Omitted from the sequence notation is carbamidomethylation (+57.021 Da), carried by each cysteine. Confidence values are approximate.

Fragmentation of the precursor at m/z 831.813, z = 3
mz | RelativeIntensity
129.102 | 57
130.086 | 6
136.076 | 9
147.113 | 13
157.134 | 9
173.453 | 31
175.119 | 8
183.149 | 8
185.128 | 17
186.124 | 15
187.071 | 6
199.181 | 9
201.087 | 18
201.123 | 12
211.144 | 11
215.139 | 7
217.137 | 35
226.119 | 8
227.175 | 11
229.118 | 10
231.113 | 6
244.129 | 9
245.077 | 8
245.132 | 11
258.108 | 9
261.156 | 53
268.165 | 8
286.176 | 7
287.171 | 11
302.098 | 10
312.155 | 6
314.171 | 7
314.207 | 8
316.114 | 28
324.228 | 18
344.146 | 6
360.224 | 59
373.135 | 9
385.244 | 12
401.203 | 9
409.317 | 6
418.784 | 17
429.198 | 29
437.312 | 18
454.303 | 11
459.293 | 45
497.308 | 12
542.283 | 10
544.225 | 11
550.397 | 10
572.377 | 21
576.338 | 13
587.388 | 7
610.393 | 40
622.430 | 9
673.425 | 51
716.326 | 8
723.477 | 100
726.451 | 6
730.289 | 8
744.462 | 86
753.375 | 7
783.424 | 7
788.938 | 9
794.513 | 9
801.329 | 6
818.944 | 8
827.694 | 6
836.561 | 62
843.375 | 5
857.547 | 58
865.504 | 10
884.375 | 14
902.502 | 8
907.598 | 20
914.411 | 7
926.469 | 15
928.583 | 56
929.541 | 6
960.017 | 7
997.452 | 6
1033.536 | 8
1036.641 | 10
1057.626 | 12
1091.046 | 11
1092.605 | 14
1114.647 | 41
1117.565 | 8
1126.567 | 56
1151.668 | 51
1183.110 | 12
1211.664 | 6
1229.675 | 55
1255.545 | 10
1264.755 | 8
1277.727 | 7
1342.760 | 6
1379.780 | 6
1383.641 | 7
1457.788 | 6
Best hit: TGKPLLIIAEDIDGEALATLVVNK
Estimated confidence: 0.99
Competing matches: none close
Elemental formula: C112H193N27O36 | Calculated monoisotopic mass: 2492.4102 Da | Precursor neutral mass: 2492.417 Da | Stretches of unproven order: T1-K3, P4-L5
Labelled peaks: 129.10: y_1-H2O; 130.09: y_1-NH3; 147.11: y_1; 157.13: int IA-CO; 183.15: int PL-CO; 185.13: int IA; 186.12: int GK; 187.07: int GE; 199.18: int LL-CO; 201.09: int AE; 201.12: int DI-CO; 211.14: int PL; 215.14: int TL; 227.18: int LL; 229.12: int DI; 244.13: y_2-NH3; 245.08: int ED; 258.11: int GEA; 261.16: y_2; 268.17: int LAT-H2O; 286.18: int LAT; 287.17: b_3; 302.10: int DGE; 314.17: int IAE; 314.21: int TLV; 316.11: int AED; 324.23: int PLL; 344.15: int DID; 360.22: y_3; 373.14: int DGEA; 385.24: int ATLV; 418.78: b_8(2+); 429.20: int IAED; 437.31: int PLLI; 454.30: b_9(2+); 459.29: y_4; 497.31: b_5; 550.40: int PLLII; 572.38: y_5; 576.34: b_11(2+); 610.39: b_6; 673.43: y_6; 723.48: b_7; 726.45: y_7-H2O; 744.46: y_7; 783.42: b_15(2+); 818.94: b_16(2+); 836.56: b_8; 857.55: y_8; 907.60: b_9; 928.58: y_9; 1036.64: b_10; 1057.63: y_10; 1114.65: y_11; 1151.67: b_11; 1211.66: y_12-H2O; 1229.68: y_12; 1264.76: b_12; 1342.76: y_13; 1379.78: b_13; 1457.79: y_14

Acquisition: The study covers Sulfurospirillum multivorans and Sulfurospirillum cavolei NBRC 109482. Sample details: material: cells; extract: crude extract, short SDS gel cleanup. The peptides result from digestion with trypsin. Which instrument and fragmentation? Orbitrap Fusion and HCD.